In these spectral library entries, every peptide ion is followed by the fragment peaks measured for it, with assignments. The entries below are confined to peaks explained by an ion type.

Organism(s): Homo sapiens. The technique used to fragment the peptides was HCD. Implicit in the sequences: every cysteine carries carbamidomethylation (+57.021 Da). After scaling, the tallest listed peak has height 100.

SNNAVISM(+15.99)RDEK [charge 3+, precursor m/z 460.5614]
447.725 100.0 "y7++"
202.084 79.9 "b2"
276.158 73.5 "y2"
781.356 73.3 "y6"
258.147 66.1 "y2-H2O"
589.800 61.7 "y10++"
894.443 59.0 "y7"
717.359 53.1 "y6-CH4SO"
497.259 51.8 "y8++"
830.446 44.8 "y7-CH4SO"
185.057 40.2 "b2-NH3"
532.779 38.2 "y9++"
299.100 32.1 "b3-NH3"
285.158 31.5 "internal-NAV"
415.725 30.8 "y7-CH4SO++"
391.183 28.8 "y3"
186.089 27.3 "internal-NA"
129.103 27.3 "y1-H2O"
185.167 26.3 "internal-VI-CO"
147.114 19.6 "y1"
158.093 17.8 "internal-NA-CO"
581.289 16.7 "y10-NH3++"
558.303 16.2 "y10-CH4SO++ isotope"
465.259 16.2 "y8-CH4SO++"
557.802 15.4 "y10-CH4SO++"
500.778 14.9 "y9-CH4SO++"
993.510 14.7 "y8"
929.515 13.1 "y8-CH4SO"
387.164 13.1 "b4"
130.087 12.4 "y1-NH3"
174.089 11.9 "a2"
370.137 11.4 "b4-NH3"
506.206 10.9 "internal-SM(+15.99)RD"
300.132 10.1 "internal-NNA"
213.161 10.0 "internal-VI"
316.127 9.9 "b3"
184.073 9.8 "b2-H2O"
382.180 9.7 "y6-H2O++"
229.095 5.9 "internal-NN"
438.720 5.5 "y7-H2O++"
Estimated confidence: 99%